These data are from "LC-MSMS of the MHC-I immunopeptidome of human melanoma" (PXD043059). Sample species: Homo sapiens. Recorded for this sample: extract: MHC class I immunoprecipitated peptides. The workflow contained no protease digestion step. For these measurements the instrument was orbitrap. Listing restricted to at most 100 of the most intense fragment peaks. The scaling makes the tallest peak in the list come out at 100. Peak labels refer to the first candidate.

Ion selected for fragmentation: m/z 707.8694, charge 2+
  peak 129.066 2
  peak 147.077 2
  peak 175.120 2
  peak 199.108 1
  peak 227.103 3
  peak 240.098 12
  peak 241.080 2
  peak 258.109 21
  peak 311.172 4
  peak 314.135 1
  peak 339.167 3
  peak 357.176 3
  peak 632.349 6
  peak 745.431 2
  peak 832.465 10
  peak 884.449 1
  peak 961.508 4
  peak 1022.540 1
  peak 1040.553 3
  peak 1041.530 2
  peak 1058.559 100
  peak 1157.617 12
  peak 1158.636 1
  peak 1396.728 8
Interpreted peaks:
y1: 175.120
internal PE-CO: 199.108
internal PE: 227.103
b2-H2O: 240.098
b2-NH3: 241.080
b2: 258.109
internal PES: 314.135
b3-H2O: 339.167
b3: 357.176
y5: 632.349
y6: 745.431
y7: 832.465
y8: 961.508
y9-H2O: 1040.553
y9-NH3: 1041.530
y9: 1058.559
y10: 1157.617
Top hit: EQVPESISNQKR (very high)
Formula: C58H99N19O22 | Backbone bonds with an ion: 7 of 11 | Protein: Beta-1-syntrophin (SNTB1, Q13884) | Protein's organism: Homo sapiens | Stretches of unproven order: E1-Q2, S8-K11